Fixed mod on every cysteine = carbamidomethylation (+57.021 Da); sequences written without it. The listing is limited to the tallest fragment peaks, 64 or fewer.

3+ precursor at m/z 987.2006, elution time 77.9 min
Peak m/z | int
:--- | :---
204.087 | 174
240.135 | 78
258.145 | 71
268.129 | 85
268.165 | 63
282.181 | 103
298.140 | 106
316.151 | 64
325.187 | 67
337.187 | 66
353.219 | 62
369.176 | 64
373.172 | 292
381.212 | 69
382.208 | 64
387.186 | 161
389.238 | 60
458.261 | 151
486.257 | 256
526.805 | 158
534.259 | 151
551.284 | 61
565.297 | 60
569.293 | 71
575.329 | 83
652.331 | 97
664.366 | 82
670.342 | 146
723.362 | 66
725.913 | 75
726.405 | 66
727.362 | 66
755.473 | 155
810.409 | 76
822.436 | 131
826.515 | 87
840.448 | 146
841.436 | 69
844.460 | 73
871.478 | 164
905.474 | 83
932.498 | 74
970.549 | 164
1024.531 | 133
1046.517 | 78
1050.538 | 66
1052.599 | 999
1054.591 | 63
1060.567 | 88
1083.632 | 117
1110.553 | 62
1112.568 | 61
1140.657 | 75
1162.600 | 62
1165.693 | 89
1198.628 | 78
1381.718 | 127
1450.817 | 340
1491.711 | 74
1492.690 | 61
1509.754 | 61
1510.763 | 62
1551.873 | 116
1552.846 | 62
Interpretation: AVSDIPASVPEAASITPTSLPEAPVAVLEK
Confidence in the match: 90%
Monoisotopic mass: 2958.5801 Da | Intensity explained: 55% | Protein match: Glycogenin (PSYICH_LOCUS4187, A0A9P0CGW5) | Protein positions: 668-697
Ion assignments: 240.135: b3-H2O, 258.145: b3, 268.165: internal-APV, 282.181: internal-IPA, 298.140: internal-PEA, 316.151: internal-SDI, 369.176: internal-PEAA, 373.172: b4, 387.186: internal-TPTS, 389.238: y3, 458.261: a5, 486.257: b5, 526.805: y10²⁺, 565.297: b6-H2O, 569.293: internal-PEAASI, 723.362: b8-H2O, 725.913: y14²⁺, 755.473: y7, 822.436: b9-H2O, 826.515: y8, 840.448: b9, 1052.599: y10, 1060.567: y21²⁺, 1165.693: y11, 1450.817: y14, 1551.873: y15

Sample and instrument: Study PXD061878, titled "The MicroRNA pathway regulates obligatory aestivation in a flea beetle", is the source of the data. Sample: Psylliodes chrysocephalus. Sample conditions: material: whole body, adult females (pool of 4). Proteins were subjected to digestion with trypsin. Mass spectrometer: Q Exactive. Fragmentation method: HCD.